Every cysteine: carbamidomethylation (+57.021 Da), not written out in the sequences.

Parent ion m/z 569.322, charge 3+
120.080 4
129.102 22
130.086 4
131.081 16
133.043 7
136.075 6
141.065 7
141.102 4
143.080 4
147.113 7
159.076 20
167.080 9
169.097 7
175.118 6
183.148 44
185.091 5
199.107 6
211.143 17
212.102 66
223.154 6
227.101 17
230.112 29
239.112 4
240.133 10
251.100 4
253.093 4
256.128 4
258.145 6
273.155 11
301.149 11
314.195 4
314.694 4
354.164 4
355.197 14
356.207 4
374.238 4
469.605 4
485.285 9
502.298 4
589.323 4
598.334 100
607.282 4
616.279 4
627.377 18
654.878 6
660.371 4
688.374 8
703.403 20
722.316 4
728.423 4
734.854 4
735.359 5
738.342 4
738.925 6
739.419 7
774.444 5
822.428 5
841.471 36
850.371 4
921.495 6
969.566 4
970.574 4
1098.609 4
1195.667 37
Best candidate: ASAAPIPEKPEIQVQK 0.99
Mods: none
Chemical formula: C76H128N20O24
Bonds covered: 11 of 15
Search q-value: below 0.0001
From protein: Ribosome-binding protein 1 (tcc-1, Q9GRZ9)
Location: 104-119
Measured neutral mass: 1704.944 Da
Order taken from the database: A1-S2, P10-I12, V14-Q15
Peak identities:
- y1-H2O+, 129.102
- y1-NH3+, 130.086
- a2+, 131.081
- b2-H2O+, 141.065
- internal AP-CO, 141.102
- internal AA, 143.080
- y1+, 147.113
- b2+, 159.076
- internal AP, 169.097
- internal PI-CO, 183.148
- internal PE-CO, 199.107
- internal PI, 211.143
- b3-H2O+, 212.102
- internal PE, 227.101
- b3+, 230.112
- internal AAP, 240.133
- y2-NH3+, 258.145
- a4+, 273.155
- b4+, 301.149
- internal PEK, 355.197
- y3+, 374.238
- y8++, 485.285
- y4+, 502.298
- y10-H2O++, 589.323
- y10++, 598.334
- y11++, 654.878
- y12++, 703.403
- y13++, 738.925
- y14++, 774.444
- y7+, 841.471
- y8+, 969.566
- y8+ isotope, 970.574
- y9+, 1098.609
- y10+, 1195.667

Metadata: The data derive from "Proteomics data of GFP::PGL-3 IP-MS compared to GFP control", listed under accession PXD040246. In terms of species, the sample is from Caenorhabditis elegans. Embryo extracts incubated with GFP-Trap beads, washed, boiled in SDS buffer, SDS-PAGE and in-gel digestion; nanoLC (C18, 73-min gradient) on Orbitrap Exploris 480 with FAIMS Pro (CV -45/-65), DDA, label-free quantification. Proteins were digested with trypsin. Instrument = Orbitrap Exploris 480; fragmentation = HCD.